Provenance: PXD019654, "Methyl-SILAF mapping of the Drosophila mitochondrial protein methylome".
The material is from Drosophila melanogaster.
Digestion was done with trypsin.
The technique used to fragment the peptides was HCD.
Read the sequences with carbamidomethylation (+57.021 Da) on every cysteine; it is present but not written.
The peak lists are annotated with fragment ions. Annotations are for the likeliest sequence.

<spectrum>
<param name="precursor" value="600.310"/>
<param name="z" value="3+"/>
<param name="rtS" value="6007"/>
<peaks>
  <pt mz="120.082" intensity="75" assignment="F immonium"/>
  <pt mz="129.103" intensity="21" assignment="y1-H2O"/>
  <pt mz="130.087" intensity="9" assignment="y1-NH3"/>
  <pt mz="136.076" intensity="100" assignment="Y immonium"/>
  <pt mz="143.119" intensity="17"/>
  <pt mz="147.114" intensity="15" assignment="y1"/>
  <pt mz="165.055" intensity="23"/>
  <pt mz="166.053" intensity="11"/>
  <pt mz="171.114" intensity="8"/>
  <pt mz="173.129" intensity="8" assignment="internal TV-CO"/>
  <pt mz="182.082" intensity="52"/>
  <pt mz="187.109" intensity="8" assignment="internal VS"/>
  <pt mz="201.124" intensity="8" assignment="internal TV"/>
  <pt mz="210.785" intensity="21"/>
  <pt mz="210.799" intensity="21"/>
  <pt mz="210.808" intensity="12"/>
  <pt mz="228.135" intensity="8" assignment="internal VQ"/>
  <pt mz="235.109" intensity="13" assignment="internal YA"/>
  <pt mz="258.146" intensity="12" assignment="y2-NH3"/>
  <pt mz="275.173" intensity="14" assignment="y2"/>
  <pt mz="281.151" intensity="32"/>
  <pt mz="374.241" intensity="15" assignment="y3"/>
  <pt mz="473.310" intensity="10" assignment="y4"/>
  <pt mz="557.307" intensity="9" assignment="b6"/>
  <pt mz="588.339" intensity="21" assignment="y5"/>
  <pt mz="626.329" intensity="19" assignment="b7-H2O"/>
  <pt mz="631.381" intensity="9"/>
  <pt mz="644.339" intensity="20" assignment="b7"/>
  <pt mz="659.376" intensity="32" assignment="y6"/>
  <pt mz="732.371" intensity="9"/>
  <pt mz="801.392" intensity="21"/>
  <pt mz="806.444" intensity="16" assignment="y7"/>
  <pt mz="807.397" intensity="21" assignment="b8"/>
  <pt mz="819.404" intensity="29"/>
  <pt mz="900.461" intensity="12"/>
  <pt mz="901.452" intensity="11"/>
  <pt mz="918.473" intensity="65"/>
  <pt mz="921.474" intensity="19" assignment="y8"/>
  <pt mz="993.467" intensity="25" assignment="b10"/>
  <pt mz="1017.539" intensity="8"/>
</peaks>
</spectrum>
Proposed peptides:
  KGNGTVSYADFADVVQK	secure, 99%
Chemical formula: C79H123N21O27
Monoisotopic mass: 1797.8897 Da
Order taken from the database: K1-V6